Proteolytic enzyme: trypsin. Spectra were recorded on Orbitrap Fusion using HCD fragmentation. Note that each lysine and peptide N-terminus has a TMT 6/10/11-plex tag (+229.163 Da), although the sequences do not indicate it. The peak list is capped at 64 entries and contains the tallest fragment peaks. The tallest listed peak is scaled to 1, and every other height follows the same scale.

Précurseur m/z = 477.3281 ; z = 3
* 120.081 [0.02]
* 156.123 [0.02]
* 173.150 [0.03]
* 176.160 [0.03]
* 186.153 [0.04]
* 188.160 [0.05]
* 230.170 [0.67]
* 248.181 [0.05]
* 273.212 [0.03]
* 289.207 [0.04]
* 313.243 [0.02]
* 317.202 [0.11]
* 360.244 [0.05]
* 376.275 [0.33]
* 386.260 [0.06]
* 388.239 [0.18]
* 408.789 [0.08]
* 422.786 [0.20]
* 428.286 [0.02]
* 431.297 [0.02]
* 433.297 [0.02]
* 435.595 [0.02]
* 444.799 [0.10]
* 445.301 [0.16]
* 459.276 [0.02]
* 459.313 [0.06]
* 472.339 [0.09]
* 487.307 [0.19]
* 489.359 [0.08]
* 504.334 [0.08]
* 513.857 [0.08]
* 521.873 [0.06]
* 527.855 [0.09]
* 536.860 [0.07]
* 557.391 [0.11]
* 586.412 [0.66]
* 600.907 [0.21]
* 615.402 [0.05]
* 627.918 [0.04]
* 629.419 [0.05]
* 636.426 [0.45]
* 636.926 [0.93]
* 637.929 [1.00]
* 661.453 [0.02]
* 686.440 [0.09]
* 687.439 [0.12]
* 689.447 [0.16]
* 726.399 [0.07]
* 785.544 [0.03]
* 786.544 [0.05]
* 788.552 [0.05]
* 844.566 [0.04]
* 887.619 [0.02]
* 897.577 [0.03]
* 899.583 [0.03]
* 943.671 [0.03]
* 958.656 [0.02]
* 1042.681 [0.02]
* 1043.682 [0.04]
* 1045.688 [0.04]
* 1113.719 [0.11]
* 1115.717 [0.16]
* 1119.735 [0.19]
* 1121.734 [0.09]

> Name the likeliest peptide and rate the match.
SAVKPIK (99%)

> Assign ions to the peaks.
intact tag	230.170
a1	289.207
b1	317.202
a2	360.244
y1	376.275
b2	388.239
b4^2+	422.786
a3	459.313
y4^2+	472.339
b3	487.307
y2	489.359
y5^2+	521.873
b6^2+	527.855
y6^2+	557.391
y3	586.412
b4	844.566
y4	943.671

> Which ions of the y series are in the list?
y1, y2, y3, y4, y5 and y6.

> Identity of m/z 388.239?
Peak at m/z 388.239, assigned b2: the first 2 residues (SA), charge 1+.